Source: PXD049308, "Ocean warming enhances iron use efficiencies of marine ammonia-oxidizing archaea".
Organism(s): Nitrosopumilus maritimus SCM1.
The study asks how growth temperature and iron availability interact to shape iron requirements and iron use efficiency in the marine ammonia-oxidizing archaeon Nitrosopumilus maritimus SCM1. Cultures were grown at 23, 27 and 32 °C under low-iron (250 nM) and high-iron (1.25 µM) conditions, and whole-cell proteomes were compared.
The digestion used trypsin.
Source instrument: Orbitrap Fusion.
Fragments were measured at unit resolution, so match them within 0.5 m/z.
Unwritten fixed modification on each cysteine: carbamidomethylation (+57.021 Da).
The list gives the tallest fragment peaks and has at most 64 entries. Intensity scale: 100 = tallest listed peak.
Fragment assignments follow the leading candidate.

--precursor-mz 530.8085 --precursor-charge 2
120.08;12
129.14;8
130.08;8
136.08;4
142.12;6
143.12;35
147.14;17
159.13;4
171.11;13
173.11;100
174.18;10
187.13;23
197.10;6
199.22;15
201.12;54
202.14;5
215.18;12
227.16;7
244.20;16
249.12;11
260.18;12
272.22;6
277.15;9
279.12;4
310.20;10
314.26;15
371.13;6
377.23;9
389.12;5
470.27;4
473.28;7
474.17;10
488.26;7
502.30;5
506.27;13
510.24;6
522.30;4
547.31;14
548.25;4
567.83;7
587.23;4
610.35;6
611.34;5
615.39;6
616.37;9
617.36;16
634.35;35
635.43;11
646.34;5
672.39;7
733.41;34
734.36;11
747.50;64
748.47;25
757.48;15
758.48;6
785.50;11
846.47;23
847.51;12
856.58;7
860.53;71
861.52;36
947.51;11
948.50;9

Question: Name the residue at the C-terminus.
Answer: K = lysine.

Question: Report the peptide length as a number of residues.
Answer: Length: 9 residues.

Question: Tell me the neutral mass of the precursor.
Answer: 1059.602 Da, which is the difference m/z − 1.00728 multiplied by 2.

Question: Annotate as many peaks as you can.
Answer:
147.14	y1 +K
377.23	y3 +MV
506.27	y4 +E
634.35	y5 +Q
747.50	y6 +L
860.53	y7 +L
201.12	b2 +SL
314.26	b3 +L
129.14	y1-H2O
130.08	y1-NH3
488.26	y4-H2O
616.37	y5-H2O
617.36	y5-NH3
173.11	a2
635.43	y5 M+1
748.47	y6 M+1
861.52	y7 M+1

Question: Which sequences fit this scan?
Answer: SLLLQEMVK
Estimated confidence: 99%
Other contenders: n/a

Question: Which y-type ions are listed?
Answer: y1, y3, y4, y5, y6 and y7.

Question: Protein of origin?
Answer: Aminotransferase class-III (Nmar_0148, A9A1S7), residues 364 to 372.

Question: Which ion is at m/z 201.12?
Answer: m/z 201.12: b2, the first 2 residues (SL), charge 1+.